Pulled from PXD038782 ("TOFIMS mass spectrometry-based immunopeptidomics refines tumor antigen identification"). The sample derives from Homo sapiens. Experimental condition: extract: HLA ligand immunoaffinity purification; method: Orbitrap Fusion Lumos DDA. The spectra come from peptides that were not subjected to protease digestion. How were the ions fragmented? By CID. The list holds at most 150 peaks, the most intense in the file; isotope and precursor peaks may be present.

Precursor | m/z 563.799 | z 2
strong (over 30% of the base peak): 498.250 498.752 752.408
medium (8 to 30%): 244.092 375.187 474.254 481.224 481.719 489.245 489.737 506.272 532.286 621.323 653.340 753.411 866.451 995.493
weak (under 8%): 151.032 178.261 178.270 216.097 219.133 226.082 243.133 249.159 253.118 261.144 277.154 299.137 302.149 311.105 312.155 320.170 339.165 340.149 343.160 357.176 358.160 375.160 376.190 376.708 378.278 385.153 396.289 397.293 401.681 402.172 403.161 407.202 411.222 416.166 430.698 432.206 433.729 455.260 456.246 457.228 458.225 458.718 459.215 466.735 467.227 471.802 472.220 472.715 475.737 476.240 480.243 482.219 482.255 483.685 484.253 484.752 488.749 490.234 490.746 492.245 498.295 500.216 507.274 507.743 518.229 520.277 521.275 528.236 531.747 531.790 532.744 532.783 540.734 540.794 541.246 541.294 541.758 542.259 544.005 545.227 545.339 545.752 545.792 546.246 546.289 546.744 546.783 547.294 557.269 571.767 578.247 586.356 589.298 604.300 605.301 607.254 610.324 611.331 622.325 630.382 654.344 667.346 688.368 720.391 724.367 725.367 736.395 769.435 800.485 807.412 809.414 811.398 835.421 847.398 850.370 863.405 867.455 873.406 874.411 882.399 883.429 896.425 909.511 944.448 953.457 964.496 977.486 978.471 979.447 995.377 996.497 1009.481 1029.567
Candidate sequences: {"RYSVFVNEL": 0.99}
Modifications: none
Molecular formula: C52H79N13O15
Intensity explained: 69%
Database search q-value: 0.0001
Protein match: Conserved oligomeric Golgi complex subunit 2 (COG2, Q14746)
Taxon: Homo sapiens
Neutral mass: 1125.583 Da
Order taken from the database: R1-Y2
Ion assignments:
216.097 → int NE-CO
226.082 → int NE-H2O
243.133 → y2-H2O
244.092 → int NE
261.144 → y2
320.170 → b2
343.160 → int VNE
357.176 → y3-H2O
358.160 → y3-NH3
375.187 → y3
376.190 → y3 isotope
376.708 → b6²⁺
407.202 → b3
433.729 → b7²⁺
456.246 → y4-H2O
457.228 → y4-NH3
474.254 → y4
489.245 → b4-NH3
489.737 → b8-NH3²⁺
490.234 → b8-NH3²⁺ isotope
498.250 → b8²⁺
498.752 → b8²⁺ isotope
506.272 → b4
507.274 → b4 isotope
604.300 → y5-NH3
605.301 → y5-NH3 isotope
621.323 → y5
622.325 → y5 isotope
653.340 → b5
654.344 → b5 isotope
720.391 → y6
752.408 → b6
753.411 → b6 isotope
866.451 → b7
867.455 → b7 isotope
953.457 → y8-NH3
977.486 → b8-H2O
978.471 → b8-NH3
995.493 → b8
996.497 → b8 isotope